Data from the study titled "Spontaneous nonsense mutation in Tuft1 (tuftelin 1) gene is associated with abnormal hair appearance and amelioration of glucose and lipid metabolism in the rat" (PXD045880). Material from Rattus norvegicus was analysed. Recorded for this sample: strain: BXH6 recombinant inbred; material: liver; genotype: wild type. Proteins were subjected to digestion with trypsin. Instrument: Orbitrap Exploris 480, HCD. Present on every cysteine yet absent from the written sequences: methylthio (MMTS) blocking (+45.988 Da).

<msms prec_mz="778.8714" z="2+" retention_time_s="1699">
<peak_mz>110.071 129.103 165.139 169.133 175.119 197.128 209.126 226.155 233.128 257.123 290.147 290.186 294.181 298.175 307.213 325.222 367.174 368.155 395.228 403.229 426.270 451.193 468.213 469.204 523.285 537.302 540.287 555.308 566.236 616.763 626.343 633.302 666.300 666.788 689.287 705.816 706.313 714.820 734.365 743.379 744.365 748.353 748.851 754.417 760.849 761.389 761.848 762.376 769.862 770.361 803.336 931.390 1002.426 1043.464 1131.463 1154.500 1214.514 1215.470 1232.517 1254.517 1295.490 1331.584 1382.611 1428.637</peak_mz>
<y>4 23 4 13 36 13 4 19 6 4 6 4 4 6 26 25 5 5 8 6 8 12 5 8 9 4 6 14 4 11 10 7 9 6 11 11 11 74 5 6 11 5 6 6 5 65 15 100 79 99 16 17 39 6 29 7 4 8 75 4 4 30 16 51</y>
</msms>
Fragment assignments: imm. H = 110.071, internal-PV-CO = 169.133, y1 = 175.119, internal-PV = 197.128, b2-NH3 = 209.126, b2 = 226.155, y2 = 290.147, internal-PVT = 298.175, b3-H2O = 307.213, b3 = 325.222, y3 = 403.229, b4 = 426.270, b5-H2O = 537.302, y4 = 540.287, b5 = 555.308, y9++ = 566.236, y10++ = 616.763, b6 = 626.343, y11++ = 666.300, y5 = 689.287, y12-H2O++ = 705.816, y12-NH3++ = 706.313, y12++ = 714.820, b7 = 754.417, precursor-H2O++ = 769.862, precursor-NH3++ = 770.361, y6 = 803.336, y7 = 931.390, y8 = 1002.426, y9 = 1131.463, b10 = 1154.500, y10-H2O = 1214.514, y10-NH3 = 1215.470, y10 = 1232.517, y11 = 1331.584, b12 = 1382.611, y12 = 1428.637
Assignment: KPVTEAQNCHLDR (99%)
Modifications: only the fixed ones
Mass error: +3.0 ppm
Intensity explained: 70%
Backbone bonds with an ion: 12 of 12
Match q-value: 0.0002
Order taken from the database: none